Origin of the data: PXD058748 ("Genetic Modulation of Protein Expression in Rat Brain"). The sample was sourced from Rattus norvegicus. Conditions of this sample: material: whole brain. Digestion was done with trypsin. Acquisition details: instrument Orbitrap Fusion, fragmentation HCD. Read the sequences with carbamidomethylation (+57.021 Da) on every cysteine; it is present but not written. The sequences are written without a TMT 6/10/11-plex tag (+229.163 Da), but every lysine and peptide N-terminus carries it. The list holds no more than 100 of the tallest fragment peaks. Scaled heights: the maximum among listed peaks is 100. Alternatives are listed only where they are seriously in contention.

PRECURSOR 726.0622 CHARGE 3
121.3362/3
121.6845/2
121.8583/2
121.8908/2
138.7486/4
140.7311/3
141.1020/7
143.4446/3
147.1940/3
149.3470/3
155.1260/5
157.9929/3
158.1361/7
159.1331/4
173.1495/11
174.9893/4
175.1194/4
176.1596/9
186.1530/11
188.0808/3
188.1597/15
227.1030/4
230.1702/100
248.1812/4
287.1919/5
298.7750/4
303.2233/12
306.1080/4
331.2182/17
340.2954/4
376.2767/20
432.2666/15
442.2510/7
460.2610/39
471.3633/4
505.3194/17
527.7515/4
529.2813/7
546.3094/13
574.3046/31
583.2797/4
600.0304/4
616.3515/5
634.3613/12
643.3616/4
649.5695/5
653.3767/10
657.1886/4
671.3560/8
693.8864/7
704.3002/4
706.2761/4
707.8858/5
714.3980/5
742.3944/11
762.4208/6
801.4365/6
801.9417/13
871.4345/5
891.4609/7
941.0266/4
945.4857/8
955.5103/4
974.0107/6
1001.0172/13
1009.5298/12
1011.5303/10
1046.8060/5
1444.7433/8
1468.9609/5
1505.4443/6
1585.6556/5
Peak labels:
  376.28 y1
  505.32 y2
  634.36 y3
  762.42 y4
  891.46 y5
  653.38 y7^2
  801.94 y10^2
  331.22 b1
  460.26 b2
  574.30 b3
  671.36 b4
  742.39 b5
  871.43 b6
  643.36 b8^2
  707.89 b9^2
  616.35 y3-H2O
  442.25 b2-H2O
  303.22 a1
  432.27 a2
  546.31 a3
  714.40 a5
  230.17 whole tag
Rank 1: TENPAEGKEQEEK (0.99)
Molecular formula: C84[13C]12H157N20[15N]3O33
Monoisotopic mass: 2175.1628 Da
Precursor error: +0.9 ppm
Intensity explained: 57%
Backbone bonds with an ion: 11 of 12
Protein match: Matrin-3 (Matr3, P43244)